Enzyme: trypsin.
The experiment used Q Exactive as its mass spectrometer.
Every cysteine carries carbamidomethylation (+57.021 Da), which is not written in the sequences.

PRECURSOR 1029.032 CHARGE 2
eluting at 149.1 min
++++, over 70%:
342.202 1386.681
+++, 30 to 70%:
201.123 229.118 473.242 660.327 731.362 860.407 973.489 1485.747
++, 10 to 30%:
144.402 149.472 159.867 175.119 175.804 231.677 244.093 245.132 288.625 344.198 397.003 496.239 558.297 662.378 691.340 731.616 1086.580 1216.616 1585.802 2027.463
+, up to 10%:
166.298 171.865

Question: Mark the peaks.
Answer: 175.119 -> y1 | 660.327 -> y5 | 731.362 -> y6 | 860.407 -> y7 | 973.489 -> y8 | 1086.580 -> y9 | 1386.681 -> y12 | 1485.747 -> y13 | 229.118 -> b2 | 342.202 -> b3 | 473.242 -> b4 | 201.123 -> a2 | 244.093 -> internal NE | 245.132 -> internal LM | 344.198 -> internal LMV

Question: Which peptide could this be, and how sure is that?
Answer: DILMVVGNEIIEAPMAWR [confident]

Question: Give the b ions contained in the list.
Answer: b2, b3 and b4.

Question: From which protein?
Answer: Glycine amidinotransferase (GATM, A0A671XX23), residues 170 to 187.